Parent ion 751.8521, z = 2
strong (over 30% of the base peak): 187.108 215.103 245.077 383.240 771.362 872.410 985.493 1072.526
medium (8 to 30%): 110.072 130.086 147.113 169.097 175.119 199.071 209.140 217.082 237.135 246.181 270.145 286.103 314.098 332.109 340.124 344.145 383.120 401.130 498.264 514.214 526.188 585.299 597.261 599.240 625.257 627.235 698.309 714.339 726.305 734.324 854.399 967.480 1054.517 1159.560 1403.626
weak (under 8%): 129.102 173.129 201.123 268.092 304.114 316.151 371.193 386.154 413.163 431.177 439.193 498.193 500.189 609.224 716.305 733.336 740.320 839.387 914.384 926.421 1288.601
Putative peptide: VDESSLTGESDHVK
Posterior probability: 0.99
Modified residues: none
Chemical formula: C61H99N17O27
Calculated monoisotopic mass: 1501.6896 Da
Cleavages seen: 13 of 13
Measured neutral mass: 1501.690 Da
Residues the ladder does not order: none
Peak labels: 147.113 y1, 246.181 y2, 383.240 y3, 498.264 y4, 585.299 y5, 714.339 y6, 771.362 y7, 872.410 y8, 985.493 y9, 1072.526 y10, 1159.560 y11, 1288.601 y12, 1403.626 y13, 215.103 b2, 344.145 b3, 431.177 b4, 129.102 y1-H2O, 130.086 y1-NH3, 854.399 y8-H2O, 967.480 y9-H2O, 1054.517 y10-H2O, 413.163 b4-H2O, 187.108 a2, 316.151 a3, 173.129 internal-SL-CO, 199.071 internal-ES-H2O, 201.123 internal-SL, 209.140 internal-HV-CO, 217.082 internal-ES, 237.135 internal-HV, 245.077 internal-DE, 286.103 internal-ESS-H2O, 304.114 internal-ESS, 314.098 internal-DES-H2O, 332.109 internal-DES, 340.124 internal-SDH, 439.193 internal-SDHV, 110.072 H immonium

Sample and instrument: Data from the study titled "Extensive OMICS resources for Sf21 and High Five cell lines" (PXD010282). The study covers Spodoptera frugiperda and Trichoplusia ni. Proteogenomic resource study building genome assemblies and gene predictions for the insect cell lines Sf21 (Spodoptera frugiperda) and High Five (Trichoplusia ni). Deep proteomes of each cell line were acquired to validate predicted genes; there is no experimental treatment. Experimental condition: strain: Sf21; material: cells; extract: tryptic peptides, high pH reversed-phase prefractionated; method: MaxQuant Andromeda peak list, HCD FTMS. Digested with trypsin. Processing: isotope clusters collapsed and converted to charge 1; other peaks left as measured.